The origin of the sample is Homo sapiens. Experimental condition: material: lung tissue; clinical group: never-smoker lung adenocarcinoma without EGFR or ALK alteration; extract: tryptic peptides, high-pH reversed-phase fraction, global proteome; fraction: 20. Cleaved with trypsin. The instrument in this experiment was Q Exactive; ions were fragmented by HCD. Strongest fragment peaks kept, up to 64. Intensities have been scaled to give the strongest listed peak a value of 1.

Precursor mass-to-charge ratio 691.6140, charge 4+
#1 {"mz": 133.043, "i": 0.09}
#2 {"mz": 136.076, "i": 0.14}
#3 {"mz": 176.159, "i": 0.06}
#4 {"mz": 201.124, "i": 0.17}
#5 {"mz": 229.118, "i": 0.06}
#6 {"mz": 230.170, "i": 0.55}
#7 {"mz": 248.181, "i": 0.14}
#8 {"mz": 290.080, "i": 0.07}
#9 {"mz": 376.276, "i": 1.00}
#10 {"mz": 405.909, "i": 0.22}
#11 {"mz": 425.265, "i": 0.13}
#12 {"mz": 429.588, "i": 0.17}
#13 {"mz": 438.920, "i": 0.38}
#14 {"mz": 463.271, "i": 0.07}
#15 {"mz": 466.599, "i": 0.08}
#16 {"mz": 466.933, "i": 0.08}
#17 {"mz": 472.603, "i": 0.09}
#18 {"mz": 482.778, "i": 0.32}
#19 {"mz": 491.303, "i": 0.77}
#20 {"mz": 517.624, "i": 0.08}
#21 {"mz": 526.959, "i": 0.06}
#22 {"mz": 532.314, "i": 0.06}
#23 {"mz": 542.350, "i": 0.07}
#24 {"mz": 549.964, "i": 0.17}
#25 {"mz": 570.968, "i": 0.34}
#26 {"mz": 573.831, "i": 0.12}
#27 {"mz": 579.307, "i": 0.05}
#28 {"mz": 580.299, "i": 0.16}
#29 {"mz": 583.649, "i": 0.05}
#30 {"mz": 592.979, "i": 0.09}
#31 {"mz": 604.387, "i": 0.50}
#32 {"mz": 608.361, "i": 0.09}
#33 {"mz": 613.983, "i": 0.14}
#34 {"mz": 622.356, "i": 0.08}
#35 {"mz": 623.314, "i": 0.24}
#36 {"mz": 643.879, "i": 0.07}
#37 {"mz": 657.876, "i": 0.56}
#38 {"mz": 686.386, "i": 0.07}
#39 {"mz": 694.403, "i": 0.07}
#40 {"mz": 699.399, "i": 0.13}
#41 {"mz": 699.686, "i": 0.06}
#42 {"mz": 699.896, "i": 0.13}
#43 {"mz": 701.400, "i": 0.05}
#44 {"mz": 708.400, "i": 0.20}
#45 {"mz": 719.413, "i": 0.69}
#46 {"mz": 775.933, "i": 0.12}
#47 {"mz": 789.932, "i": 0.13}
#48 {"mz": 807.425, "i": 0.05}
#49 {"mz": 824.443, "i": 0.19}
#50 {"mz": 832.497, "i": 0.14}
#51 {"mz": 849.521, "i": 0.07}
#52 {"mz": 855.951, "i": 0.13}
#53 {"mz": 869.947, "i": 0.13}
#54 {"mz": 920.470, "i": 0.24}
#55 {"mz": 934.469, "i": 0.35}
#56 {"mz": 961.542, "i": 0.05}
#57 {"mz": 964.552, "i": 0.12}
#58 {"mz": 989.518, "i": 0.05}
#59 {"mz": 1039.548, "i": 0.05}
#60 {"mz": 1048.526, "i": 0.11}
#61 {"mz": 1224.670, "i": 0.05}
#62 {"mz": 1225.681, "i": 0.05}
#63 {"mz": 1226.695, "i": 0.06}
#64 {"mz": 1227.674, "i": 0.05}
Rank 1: (tmt)-FK(tmt)DDVM(ox)PATYC(cam)EIDLDK(tmt)
Reliability: high, 90%
Lower-ranked matches: none in contention
Modified residues: a TMT 6/10/11-plex tag on the N-terminus, a TMT 6/10/11-plex tag on K2, oxidation on M6, carbamidomethylation on C11 and a TMT 6/10/11-plex tag on K17; Chemical formula: C114[13C]12H198N23[15N]3O38S2; Theoretical neutral mass: 2762.4115 Da; Share of listed intensity explained: 42%; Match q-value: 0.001
Fragment matches:
376.28 y1+ +K(tmt)
491.30 y2+ +D
604.39 y3+ +L
719.41 y4+ +D
832.50 y5+ +I
961.54 y6+ +E
849.52 b3+ +(tmt)-FK(tmt)D
425.27 b3++
964.55 b4+ +D
482.78 b4++
532.31 b5++ +V
701.40 y4-H2O+
133.04 imm(C(cam))
136.08 imm(Y)
230.17 cleaved tag